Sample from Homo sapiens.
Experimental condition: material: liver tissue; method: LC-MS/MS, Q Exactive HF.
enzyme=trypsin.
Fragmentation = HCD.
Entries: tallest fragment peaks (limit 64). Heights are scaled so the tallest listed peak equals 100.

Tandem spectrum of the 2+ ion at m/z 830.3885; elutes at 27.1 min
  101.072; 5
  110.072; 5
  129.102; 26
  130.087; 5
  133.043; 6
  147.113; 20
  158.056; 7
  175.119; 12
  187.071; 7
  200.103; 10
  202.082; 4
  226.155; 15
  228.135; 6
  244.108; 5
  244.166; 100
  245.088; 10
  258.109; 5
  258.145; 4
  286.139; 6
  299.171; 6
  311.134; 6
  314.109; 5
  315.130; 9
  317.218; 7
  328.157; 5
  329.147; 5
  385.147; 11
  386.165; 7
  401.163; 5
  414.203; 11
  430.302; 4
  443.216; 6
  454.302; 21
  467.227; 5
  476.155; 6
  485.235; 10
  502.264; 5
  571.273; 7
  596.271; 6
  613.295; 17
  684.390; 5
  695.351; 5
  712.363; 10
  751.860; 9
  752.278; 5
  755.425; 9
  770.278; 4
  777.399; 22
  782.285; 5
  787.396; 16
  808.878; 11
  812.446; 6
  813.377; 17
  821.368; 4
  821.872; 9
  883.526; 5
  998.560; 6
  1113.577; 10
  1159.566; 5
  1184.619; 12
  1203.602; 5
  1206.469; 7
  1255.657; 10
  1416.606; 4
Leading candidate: [Carbamyl]-NSC[Carbamidomethyl]AADDKATEPLPK (confidence 0.99)
PTMs: carbamylation on the N-terminus and carbamidomethylation on C3 | Elemental formula: C67H110N20O27S | From protein: Glycine amidinotransferase, mitochondrial (GATM, P50440) | Location: 48-62 | Observed mass: 1658.762 Da | Order not fixed by the main ion series: T10-E11, P12-L13
Labelled peaks:
  101.072; 5 "unknown"
  110.072; 5 "unknown"
  129.102; 26 "y1-18"
  130.087; 5 "y1-17"
  133.043; 6 "imm C(cam)"
  147.113; 20 "y1"
  158.056; 7 "b1"
  175.119; 12 "unknown"
  187.071; 7 "int. AD"
  200.103; 10 "unknown"
  202.082; 4 "unknown"
  226.155; 15 "y2-18"
  228.135; 6 "unknown"
  244.108; 5 "unknown"
  244.166; 100 "y2"
  245.088; 10 "b2"
  258.109; 5 "int. AAD"
  258.145; 4 "unknown"
  286.139; 6 "unknown"
  299.171; 6 "unknown"
  311.134; 6 "unknown"
  314.109; 5 "unknown"
  315.130; 9 "unknown"
  317.218; 7 "unknown"
  328.157; 5 "unknown"
  329.147; 5 "unknown"
  385.147; 11 "unknown"
  386.165; 7 "unknown"
  401.163; 5 "unknown"
  414.203; 11 "unknown"
  430.302; 4 "unknown"
  443.216; 6 "unknown"
  454.302; 21 "y4"
  467.227; 5 "unknown"
  476.155; 6 "b4"
  485.235; 10 "unknown"
  502.264; 5 "unknown"
  571.273; 7 "unknown"
  596.271; 6 "unknown"
  613.295; 17 "unknown"
  684.390; 5 "y6"
  695.351; 5 "unknown"
  712.363; 10 "unknown"
  751.860; 9 "y14^2"
  752.278; 5 "unknown"
  755.425; 9 "y7"
  770.278; 4 "unknown"
  777.399; 22 "unknown"
  782.285; 5 "unknown"
  787.396; 16 "unknown"
  808.878; 11 "unknown"
  812.446; 6 "unknown"
  813.377; 17 "unknown"
  821.368; 4 "unknown"
  821.872; 9 "precursor-17^2"
  883.526; 5 "y8"
  998.560; 6 "y9"
  1113.577; 10 "y10"
  1159.566; 5 "unknown"
  1184.619; 12 "y11"
  1203.602; 5 "unknown"
  1206.469; 7 "b11"
  1255.657; 10 "y12"
  1416.606; 4 "b13"